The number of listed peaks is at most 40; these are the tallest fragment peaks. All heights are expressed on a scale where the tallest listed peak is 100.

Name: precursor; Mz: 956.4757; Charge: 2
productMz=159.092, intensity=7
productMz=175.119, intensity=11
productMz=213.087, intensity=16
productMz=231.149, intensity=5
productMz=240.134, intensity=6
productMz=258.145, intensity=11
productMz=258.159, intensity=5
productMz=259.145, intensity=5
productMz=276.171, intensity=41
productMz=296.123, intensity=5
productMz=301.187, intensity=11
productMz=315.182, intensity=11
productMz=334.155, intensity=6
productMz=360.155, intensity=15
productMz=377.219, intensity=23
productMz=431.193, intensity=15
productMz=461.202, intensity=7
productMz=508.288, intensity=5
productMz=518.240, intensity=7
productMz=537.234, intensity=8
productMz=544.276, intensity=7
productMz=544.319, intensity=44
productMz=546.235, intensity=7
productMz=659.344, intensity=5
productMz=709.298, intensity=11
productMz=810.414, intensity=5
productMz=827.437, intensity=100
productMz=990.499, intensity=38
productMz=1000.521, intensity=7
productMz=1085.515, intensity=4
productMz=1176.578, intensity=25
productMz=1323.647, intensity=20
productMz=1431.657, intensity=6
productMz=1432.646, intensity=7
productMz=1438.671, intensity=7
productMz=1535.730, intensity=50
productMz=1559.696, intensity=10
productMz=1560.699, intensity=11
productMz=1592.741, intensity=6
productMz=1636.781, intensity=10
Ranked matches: {"FKTPDFWYPADLQQR": "99%"}
Modified residues: none
Chemical formula: C91H126N22O24
Intensity explained: 79%
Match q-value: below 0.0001
Order not fixed by the main ion series: F1-K2, P9-A10, L12-Q14
Explained peaks: 175.119 (y1), 544.319 (y4), 659.344 (y5), 827.437 (y7), 990.499 (y8), 1176.578 (y9), 1323.647 (y10), 1438.671 (y11), 1535.730 (y12), 1636.781 (y13), 276.171 (b2), 377.219 (b3), 1085.515 (b8), 810.414 (y7-NH3), 258.159 (b2-H2O), 259.145 (b2-NH3), 1592.741 (b13-NH3), 213.087 (PD internal), 334.155 (FW internal), 360.155 (PDF internal), 461.202 (TPDF internal), 518.240 (WYPA internal), 546.235 (PDFW internal), 709.298 (PDFWY internal), 159.092 (immonium W)

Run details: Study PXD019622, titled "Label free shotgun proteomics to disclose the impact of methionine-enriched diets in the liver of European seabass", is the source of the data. Species of origin: Dicentrarchus labrax. Sample conditions: material: liver; time: 85 days of feeding. Protease for the digest: trypsin. The experiment used Q Exactive as its mass spectrometer.